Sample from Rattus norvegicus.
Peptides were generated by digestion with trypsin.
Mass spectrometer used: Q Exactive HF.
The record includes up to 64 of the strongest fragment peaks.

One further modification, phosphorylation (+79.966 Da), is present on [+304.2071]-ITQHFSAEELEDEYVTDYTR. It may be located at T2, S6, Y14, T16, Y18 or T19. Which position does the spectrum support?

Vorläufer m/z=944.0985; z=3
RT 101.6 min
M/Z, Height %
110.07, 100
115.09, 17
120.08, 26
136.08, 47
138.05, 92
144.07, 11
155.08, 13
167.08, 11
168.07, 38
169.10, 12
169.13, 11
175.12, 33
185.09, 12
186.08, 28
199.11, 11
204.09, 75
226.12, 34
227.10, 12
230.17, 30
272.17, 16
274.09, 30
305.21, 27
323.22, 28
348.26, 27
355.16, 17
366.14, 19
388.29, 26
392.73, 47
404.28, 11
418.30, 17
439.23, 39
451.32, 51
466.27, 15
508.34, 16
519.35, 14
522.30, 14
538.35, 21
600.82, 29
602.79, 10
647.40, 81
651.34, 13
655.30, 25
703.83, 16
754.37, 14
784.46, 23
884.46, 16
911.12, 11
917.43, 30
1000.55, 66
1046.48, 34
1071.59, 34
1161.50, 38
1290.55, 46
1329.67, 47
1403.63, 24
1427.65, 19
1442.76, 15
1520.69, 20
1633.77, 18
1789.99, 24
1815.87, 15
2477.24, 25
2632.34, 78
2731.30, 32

Checked against b4++ at 392.73, b3 at 647.40 and b4 at 784.46: S6 fits, no fit for T2. Fits S6, not Y14: y8 at 1046.48, y9 at 1161.50 and y10 at 1290.55. Judged by y8 at 1046.48, y9 at 1161.50 and y10 at 1290.55, the fit is to S6 and not to T16. The modification is placed on S6, which gives [+304.2071]-ITQHFS[+79.9663]AEELEDEYVTDYTR.

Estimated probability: 99%
Interpreted peaks: 175.12: y1; 439.23: y3; 655.30: y5; 754.37: y6; 917.43: y7; 1046.48: y8; 1161.50: y9; 1290.55: y10; 1403.63: y11; 418.30: b1; 519.35: b2; 647.40: b3; 784.46: b4; 392.73: b4++; 466.27: b5++; 1427.65: b9; 1000.55: b6-H3PO4; 1071.59: b7-H3PO4; 600.82: b8-H3PO4++; 1329.67: b9-H3PO4; 1442.76: b10-H3PO4; 1815.87: b13-H3PO4; 110.07: imm H; 120.08: imm F; 136.08: imm Y; 305.21: intact tag